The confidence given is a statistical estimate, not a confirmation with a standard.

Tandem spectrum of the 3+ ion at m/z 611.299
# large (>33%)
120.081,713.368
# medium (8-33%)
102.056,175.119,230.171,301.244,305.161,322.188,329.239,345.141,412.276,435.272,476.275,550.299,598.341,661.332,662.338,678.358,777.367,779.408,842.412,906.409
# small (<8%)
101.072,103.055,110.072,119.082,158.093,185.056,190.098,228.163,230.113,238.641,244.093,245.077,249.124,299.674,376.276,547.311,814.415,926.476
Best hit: (+229.16)-VM(+15.99)ADDEFTQDLFR (0.99)
Modified residues: a TMT 6/10/11-plex tag on the N-terminus and oxidation on M2 | Monoisotopic mass: 1830.8661 Da
Interpreted peaks: y1 at 175.119; y2 at 322.188; y3 at 435.272; y4 at 550.299; y5 at 678.358; y6 at 779.408; y7 at 926.476; b1 at 329.239; b2 at 476.275; b3 at 547.311; b4 at 662.338; b5 at 777.367; b6 at 906.409; y1-NH3 at 158.093; y2-NH3 at 305.161; y5-NH3 at 661.332; b2-CH4SO at 412.276; b4-CH4SO at 598.341; b5-CH4SO at 713.368; b6-CH4SO at 842.412; a1 at 301.244; int TQ at 230.113; int QD at 244.093; int DE at 245.077; int FT at 249.124; int TQD at 345.141; Q immonium at 101.072; E immonium at 102.056; F immonium at 120.081; cleaved tag at 230.171

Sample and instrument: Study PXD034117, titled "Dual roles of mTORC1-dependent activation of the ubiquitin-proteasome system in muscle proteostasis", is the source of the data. Sample species: Mus musculus. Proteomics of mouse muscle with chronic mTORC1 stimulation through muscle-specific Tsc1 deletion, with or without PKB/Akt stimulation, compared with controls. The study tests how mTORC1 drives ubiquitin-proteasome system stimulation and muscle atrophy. The digesting enzyme was trypsin. The data come from Q Exactive HF.